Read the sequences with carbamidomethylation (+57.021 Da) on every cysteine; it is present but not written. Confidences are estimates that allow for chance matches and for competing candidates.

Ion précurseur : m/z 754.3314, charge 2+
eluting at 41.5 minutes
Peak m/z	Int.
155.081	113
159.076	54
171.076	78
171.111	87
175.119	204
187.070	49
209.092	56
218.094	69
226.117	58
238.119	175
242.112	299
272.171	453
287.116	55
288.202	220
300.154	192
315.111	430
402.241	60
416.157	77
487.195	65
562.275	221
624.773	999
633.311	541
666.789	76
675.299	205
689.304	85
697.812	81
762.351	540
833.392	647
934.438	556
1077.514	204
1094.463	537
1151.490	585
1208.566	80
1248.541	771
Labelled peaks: int(PG) 155.081, b2+ 159.076, y1+ 175.119, b3-H2O+ 242.112, y2+ 288.202, int(PGC) 315.111, y3+ 402.241, int(TPGC) 416.157, int(PGCTA) 487.195, y4+ 562.275, y11++ 624.773, y5+ 633.311, y12-NH3++ 666.789, y12++ 675.299, y6+ 762.351, y7+ 833.392, y8+ 934.438, y9+ 1094.463, y10+ 1151.490, y11+ 1248.541
Peptide matches:
* ASTPGCTAEACNLR, 99%
PTMs: only the fixed ones | Formula: C58H98N20O23S2 | Precursor mass error: -4.8 ppm | Cleavages seen: 12 of 13 | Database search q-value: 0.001 | Residues whose order the peaks leave open: A1-S2

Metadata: The enzyme used for digestion was trypsin. Run on Q Exactive.